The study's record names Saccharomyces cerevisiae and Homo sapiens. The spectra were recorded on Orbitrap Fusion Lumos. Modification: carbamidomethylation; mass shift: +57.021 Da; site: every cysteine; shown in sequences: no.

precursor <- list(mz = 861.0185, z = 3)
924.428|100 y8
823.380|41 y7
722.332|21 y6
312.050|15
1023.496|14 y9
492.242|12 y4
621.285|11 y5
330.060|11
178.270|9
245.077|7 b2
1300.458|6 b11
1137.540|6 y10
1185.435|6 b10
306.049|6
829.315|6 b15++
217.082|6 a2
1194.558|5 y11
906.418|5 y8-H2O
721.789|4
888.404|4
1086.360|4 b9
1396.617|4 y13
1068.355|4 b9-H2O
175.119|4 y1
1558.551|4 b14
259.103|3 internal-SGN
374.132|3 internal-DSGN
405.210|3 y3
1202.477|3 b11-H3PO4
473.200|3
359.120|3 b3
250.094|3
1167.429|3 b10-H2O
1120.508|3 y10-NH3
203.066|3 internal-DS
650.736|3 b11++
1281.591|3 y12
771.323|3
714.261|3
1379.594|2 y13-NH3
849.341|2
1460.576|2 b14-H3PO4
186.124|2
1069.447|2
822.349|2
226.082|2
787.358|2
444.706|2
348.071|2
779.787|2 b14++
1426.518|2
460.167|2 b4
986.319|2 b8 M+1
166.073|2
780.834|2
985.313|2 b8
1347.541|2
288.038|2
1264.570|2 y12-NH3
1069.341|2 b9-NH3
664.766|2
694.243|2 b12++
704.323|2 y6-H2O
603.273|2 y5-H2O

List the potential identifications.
{"DENTS[Phospho]DKDTVDSGNVTTTESTER": 0.90, "DENT[Phospho]SDKDTVDSGNVTTTESTER": 0.05}
Same sequence; the site is what is uncertain.

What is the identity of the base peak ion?
m/z 924.428 is y8: the last 8 residues (TTTESTER), charge 1+.

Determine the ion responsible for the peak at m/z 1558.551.
m/z 1558.551 is identified as b14, representing the first 14 residues (DENTSDKDTVDSGN), charge 1+.